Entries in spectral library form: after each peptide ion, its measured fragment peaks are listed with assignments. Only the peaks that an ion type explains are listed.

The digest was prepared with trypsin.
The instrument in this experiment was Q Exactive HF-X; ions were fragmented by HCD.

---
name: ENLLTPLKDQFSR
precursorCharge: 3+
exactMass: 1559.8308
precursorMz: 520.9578
mass_to_charge: [102.057, 120.082, 171.115, 175.121, 183.151, 187.146, 199.110, 199.183, 207.115, 211.147, 215.141, 226.085, 227.178, 235.111, 242.190, 244.096, 339.170, 357.178, 390.708, 409.224, 447.251, 495.777, 537.289, 546.302, 553.306, 593.844, 602.843, 652.312, 659.387, 780.411, 893.490, 990.548]
rel: [9, 25, 6, 10, 19, 13, 5, 13, 28, 9, 12, 21, 9, 7, 5, 25, 28, 8, 10, 8, 11, 100, 23, 62, 6, 7, 7, 30, 6, 31, 14, 16]
annotation: ["a1", "imm(F)", "internal TP-28", "y1", "internal PL-28", "internal LT-28", "internal TP", "internal LL-28", "internal FS-28", "internal PL", "internal LT", "b2-18", "internal LL", "internal FS", "internal LK", "b2", "b3-18", "b3", "y6^2", "y3", "y7^2", "y8^2", "y4", "y9^2", "b5-18", "y10-18^2", "y10^2", "y5", "y11^2", "y6", "y7", "y8"]
How sure: confident

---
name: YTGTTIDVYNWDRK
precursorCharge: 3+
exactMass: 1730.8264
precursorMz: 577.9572
mass_to_charge: [129.104, 136.077, 147.114, 237.126, 265.122, 303.218, 330.170, 548.274, 604.327, 604.813, 718.375, 734.376, 784.898, 785.399, 881.436, 980.509, 1095.534, 1208.622]
rel: [25, 100, 10, 36, 14, 14, 6, 6, 5, 6, 17, 16, 7, 9, 22, 13, 28, 5]
annotation: ["y1-18", "imm(Y)", "y1", "a2", "b2", "y2", "internal TID", "y8^2", "y4", "y9^2", "y5", "y12^2", "y13^2", "y13^2 isotope", "y6", "y7", "y8", "y9"]
How sure: confident

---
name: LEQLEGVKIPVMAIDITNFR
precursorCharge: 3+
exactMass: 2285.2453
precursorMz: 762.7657
mass_to_charge: [101.073, 102.056, 104.054, 120.082, 169.136, 175.121, 197.131, 201.126, 203.087, 214.157, 215.142, 229.121, 242.153, 243.137, 258.112, 300.159, 322.191, 328.175, 371.196, 398.281, 399.212, 436.236, 484.283, 537.285, 613.327, 638.851, 650.370, 765.398, 769.421, 878.482, 949.524, 1010.600, 1080.563, 1179.625, 1206.724, 1276.687, 1408.797]
rel: [19, 5, 14, 15, 19, 9, 22, 34, 8, 6, 23, 18, 8, 26, 6, 8, 6, 9, 41, 11, 10, 12, 8, 39, 5, 9, 45, 100, 14, 45, 41, 22, 36, 6, 12, 44, 5]
annotation: ["imm(Q)", "imm(E)", "imm(M)", "imm(F)", "internal PV-28", "y1", "internal PV", "internal ID-28", "internal MA", "internal QL-28", "a2", "internal ID", "internal QL", "b2", "internal EQ", "internal LEG", "y2", "internal PVM", "b3", "internal GVKI", "internal PVMA", "y3", "b4", "y4", "b5", "y11^2", "y5", "y6", "b7", "y7", "y8", "b9", "y9", "y10", "b11", "y11", "b13"]
How sure: confident

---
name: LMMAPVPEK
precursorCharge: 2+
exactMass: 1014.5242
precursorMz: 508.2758
mass_to_charge: [102.057, 104.055, 129.104, 130.088, 147.115, 169.136, 197.131, 203.087, 217.140, 227.105, 235.095, 245.135, 263.089, 276.159, 285.172, 300.141, 334.129, 355.203, 373.213, 376.178, 399.214, 472.285, 569.337, 640.374, 771.416, 902.453]
rel: [7, 23, 23, 7, 14, 86, 7, 4, 71, 9, 9, 36, 4, 3, 4, 7, 4, 5, 100, 6, 3, 3, 32, 20, 41, 11]
annotation: ["imm(E)", "imm(M)", "y1-18", "y1-17", "y1", "internal PV-28", "internal PV", "internal MA", "a2", "internal PE", "internal MM-28", "b2", "internal MM", "y2", "y5^2", "internal MAP", "internal MMA", "y3-18", "y3", "b3", "internal MAPV", "y4", "y5", "y6", "y7", "y8"]
How sure: confident